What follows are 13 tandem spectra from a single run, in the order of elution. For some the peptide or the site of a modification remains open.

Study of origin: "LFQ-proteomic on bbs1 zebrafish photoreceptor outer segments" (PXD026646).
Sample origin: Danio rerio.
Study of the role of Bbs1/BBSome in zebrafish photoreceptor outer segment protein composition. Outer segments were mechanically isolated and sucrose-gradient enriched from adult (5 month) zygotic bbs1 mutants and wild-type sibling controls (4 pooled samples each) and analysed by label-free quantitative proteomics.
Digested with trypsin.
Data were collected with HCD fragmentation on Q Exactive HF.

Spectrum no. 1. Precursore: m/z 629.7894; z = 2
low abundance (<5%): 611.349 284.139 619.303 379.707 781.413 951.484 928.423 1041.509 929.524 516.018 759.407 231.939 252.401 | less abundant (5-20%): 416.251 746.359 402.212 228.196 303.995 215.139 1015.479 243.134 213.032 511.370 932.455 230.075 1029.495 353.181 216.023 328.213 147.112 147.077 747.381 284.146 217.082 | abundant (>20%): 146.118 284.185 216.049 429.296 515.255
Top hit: NDPWGASAESPK
Reliability: 0.90
Elemental formula: C54H79N15O20; Bond coverage: 4 of 11; Measured neutral mass: 1257.564 Da
Fragment annotation: 147.112 [y1] | 230.075 [b2] | 515.255 [y10^2] | 746.359 [y8] | 932.455 [y9] | 1029.495 [y10]

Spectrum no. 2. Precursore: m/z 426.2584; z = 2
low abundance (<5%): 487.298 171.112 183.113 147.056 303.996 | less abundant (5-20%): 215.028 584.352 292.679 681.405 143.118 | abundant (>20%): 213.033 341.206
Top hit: GLPPAIQR
Reliability: 0.90
Elemental formula: C38H66N12O10; Bond coverage: 3 of 7; Measured neutral mass: 850.502 Da
Fragment annotation: 143.118 [a2] | 171.112 [b2] | 292.679 [y5^2] | 341.206 [y6^2] | 487.298 [y4] | 584.352 [y5] | 681.405 [y6]

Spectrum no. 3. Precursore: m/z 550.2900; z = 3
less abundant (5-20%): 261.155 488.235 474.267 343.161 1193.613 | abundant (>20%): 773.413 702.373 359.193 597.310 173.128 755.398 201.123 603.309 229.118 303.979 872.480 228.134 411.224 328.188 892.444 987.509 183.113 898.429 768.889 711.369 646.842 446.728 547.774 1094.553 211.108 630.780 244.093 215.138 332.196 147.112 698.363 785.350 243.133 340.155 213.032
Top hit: LNEVVTTHGPIEPDK
Reliability: 0.99
Elemental formula: C72H117N19O25; Bond coverage: 10 of 14; Measured neutral mass: 1647.848 Da
Fragment annotation: 147.112 [y1] | 173.128 [internal-VT-CO] | 183.113 [internal-VT-H2O] | 201.123 [internal-VT] | 211.108 [b2-NH3] | 215.138 [internal-IE-CO] | 228.134 [b2] | 243.133 [internal-IE] | 244.093 [internal-NE] | 340.155 [b3-NH3] | 343.161 [internal-NEV] | 359.193 [y3] | 446.728 [y8^2] | 488.235 [y4] | 547.774 [y10^2] | 597.310 [y11^2] | 646.842 [y12^2] | 698.363 [y6] | 702.373 [y13-H2O^2] | 711.369 [y13^2] | 755.398 [y7] | 892.444 [y8] | 1094.553 [y10] | 1193.613 [y11]
Probable second peptide in the scan: IDVAVEAAAGGK (2+), giving 229.118 [b2] | 261.155 [y3] | 328.188 [b3] | 474.267 [y6] | 603.309 [y7] | 773.413 [y9] | 872.480 [y10] | 987.509 [y11]

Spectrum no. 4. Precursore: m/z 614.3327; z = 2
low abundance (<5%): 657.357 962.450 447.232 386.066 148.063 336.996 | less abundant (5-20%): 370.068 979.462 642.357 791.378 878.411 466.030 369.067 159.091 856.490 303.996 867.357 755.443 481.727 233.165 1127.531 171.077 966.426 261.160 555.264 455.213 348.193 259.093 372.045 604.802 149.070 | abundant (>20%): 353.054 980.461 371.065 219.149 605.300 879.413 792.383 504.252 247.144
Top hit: EEITLGGPVGQK
Reliability: 0.90
Elemental formula: C53H90N14O19; Bond coverage: 4 of 11; Measured neutral mass: 1226.651 Da
Fragment annotation: 259.093 [b2] | 455.213 [b4-H2O] | 642.357 [y7] | 755.443 [y8] | 856.490 [y9]

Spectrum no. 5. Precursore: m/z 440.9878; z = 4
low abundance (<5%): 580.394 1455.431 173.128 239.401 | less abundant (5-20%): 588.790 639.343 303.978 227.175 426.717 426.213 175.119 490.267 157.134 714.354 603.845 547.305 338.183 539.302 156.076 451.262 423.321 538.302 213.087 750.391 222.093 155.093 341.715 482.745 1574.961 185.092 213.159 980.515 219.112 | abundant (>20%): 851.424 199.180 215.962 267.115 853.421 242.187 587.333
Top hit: ALISSLPDIHHDTVSR
Reliability: 0.90
Elemental formula: C76H125N23O25; Bond coverage: 6 of 15; Measured neutral mass: 1759.922 Da
Fragment annotation: 157.134 [a2] | 175.119 [y1] | 426.213 [y7^2] | 426.717 [y7^2+i] | 482.745 [y8^2] | 588.790 [y10^2] | 714.354 [y6] | 750.391 [b14^2] | 851.424 [y7]

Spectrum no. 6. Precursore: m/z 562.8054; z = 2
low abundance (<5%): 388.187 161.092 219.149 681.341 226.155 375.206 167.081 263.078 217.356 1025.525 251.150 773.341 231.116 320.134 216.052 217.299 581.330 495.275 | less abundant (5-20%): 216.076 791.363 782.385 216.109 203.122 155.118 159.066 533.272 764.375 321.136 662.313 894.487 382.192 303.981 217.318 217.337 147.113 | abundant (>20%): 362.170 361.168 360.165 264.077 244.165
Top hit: VMEALSLYAK
Reliability: 0.98
Elemental formula: C51H85N11O15S; Bond coverage: 5 of 9; Measured neutral mass: 1123.596 Da
Fragment annotation: 147.113 [y1] | 203.122 [a2] | 231.116 [b2] | 360.165 [b3] | 581.330 [y5] | 894.487 [y8] | 1025.525 [y9]
Probable second peptide in the scan: LMHLADTIEEGTMPK (3+), giving 244.165 [y2] | 375.206 [y3] | 382.192 [b3] | 495.275 [b4] | 533.272 [y5] | 662.313 [y6] | 681.341 [b6] | 782.385 [b7] | 791.363 [y7]

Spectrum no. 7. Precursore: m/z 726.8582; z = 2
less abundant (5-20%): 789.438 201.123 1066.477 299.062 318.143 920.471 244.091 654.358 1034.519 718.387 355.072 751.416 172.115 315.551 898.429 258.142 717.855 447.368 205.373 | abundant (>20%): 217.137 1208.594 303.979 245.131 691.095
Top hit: MISSNMASLEEIK
Reliability: 0.90
Elemental formula: C60H105N15O22S2; Bond coverage: 5 of 12; Measured neutral mass: 1451.702 Da
Fragment annotation: 201.123 [internal-IS] | 217.137 [a2] | 245.131 [b2] | 717.855 [precursor-H2O^2] | 718.387 [y6] | 789.438 [y7] | 920.471 [y8] | 1034.519 [y9] | 1208.594 [y11]

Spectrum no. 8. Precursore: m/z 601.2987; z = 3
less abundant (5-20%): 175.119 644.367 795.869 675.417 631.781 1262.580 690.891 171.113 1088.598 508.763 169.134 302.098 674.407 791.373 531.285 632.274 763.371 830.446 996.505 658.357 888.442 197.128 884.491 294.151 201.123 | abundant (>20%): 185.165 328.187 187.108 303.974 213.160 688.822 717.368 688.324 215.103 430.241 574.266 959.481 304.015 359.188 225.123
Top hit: LVDVLDSGDAAHLAMM(+15.99)K
Reliability: 0.80
Next best: LVDVLDSGDAAHLAM(+15.99)MK [0.10]
Measured neutral mass: 1800.874 Da
Fragment annotation under the best match: 185.165 [a2] | 213.160 [b2] | 294.151 [y2] | 328.187 [b3] | 574.266 [y11^2] | 631.781 [y12^2] | 688.324 [y13^2] | 688.822 [y13^2+i] | 888.442 [y8]

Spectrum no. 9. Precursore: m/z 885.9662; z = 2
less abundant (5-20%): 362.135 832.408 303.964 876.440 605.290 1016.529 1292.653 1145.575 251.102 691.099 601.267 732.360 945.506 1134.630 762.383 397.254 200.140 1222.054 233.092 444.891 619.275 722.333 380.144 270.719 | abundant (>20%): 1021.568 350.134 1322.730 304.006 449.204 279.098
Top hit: DYAVSTIPVEEGLHLK
Reliability: 0.90
Elemental formula: C80H127N19O26; Bond coverage: 5 of 15; Measured neutral mass: 1769.918 Da
Fragment annotation: 251.102 [a2] | 279.098 [b2] | 350.134 [b3] | 397.254 [y3] | 449.204 [b4] | 619.275 [b6-H2O] | 732.360 [b7-H2O] | 1021.568 [y9] | 1322.730 [y12]
Probable second peptide in the scan: YSEVFEAINITNNEK (2+), giving 380.144 [b3] | 605.290 [y5] | 1145.575 [y10] | 1292.653 [y11]

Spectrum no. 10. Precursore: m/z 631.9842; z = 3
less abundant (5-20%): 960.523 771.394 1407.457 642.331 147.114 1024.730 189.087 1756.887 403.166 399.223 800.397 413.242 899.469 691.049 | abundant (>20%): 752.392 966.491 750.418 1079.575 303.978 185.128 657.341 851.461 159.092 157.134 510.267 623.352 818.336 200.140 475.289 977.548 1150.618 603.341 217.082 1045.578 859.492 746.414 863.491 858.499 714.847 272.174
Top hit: NLM(+15.99)AEENVNIFQSLQK
Reliability: 0.90
Elemental formula: C81H132N22O28S; Bond coverage: 7 of 15; Measured neutral mass: 1892.931 Da
Fragment annotation: 147.114 [y1] | 200.140 [a2] | 475.289 [y4] | 603.341 [y5] | 750.418 [y6] | 818.336 [b7] | 863.491 [y7] | 960.523 [y8-NH3] | 977.548 [y8]
Probable second peptide in the scan: LALDVEIATYR (2+), giving 185.128 [b2] | 413.242 [b4] | 510.267 [y4] | 623.352 [y5] | 752.392 [y6] | 851.461 [y7] | 966.491 [y8] | 1079.575 [y9] | 1150.618 [y10]

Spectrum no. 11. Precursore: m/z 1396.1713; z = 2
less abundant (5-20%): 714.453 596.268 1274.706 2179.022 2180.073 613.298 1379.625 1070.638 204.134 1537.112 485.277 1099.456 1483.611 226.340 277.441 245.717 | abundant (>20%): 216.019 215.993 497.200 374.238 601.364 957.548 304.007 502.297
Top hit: QEANAVSNSNTSDQAGM(+15.99)IGWIVQGLGK
Reliability: 0.90
Elemental formula: C116H187N35O43S; Bond coverage: 9 of 26; Measured neutral mass: 2790.328 Da
Fragment annotation: 204.134 [y2] | 374.238 [y4] | 485.277 [y5-NH3] | 497.200 [b5-NH3] | 502.297 [y5] | 596.268 [b6-NH3] | 601.364 [y6] | 613.298 [b6] | 714.453 [y7] | 957.548 [y9] | 1070.638 [y10] | 1099.456 [b11-NH3] | 1274.706 [y12] | 2179.022 [y21]

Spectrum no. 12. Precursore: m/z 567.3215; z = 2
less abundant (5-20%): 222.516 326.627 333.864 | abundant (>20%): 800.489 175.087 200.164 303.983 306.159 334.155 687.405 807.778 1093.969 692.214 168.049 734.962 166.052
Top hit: FWLAVQELK
Reliability: 0.90
Elemental formula: C56H84N12O13; Bond coverage: 2 of 8; Measured neutral mass: 1132.628 Da
Fragment annotation: 306.159 [a2] | 334.155 [b2] | 687.405 [y6] | 800.489 [y7]

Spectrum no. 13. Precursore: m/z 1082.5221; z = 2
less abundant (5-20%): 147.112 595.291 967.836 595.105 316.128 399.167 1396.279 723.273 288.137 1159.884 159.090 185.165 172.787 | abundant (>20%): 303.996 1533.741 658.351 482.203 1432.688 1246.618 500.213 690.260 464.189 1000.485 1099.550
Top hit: EWTTITGEFVNNNPEWVK
Reliability: 0.90
Elemental formula: C99H142N24O31; Bond coverage: 8 of 17; Measured neutral mass: 2163.030 Da
Fragment annotation: 147.112 [y1] | 159.090 [imm(W)] | 288.137 [a2] | 316.128 [b2] | 399.167 [b3-H2O] | 500.213 [b4-H2O] | 658.351 [y5] | 1000.485 [y8] | 1099.550 [y9] | 1246.618 [y10] | 1432.688 [y12] | 1533.741 [y13]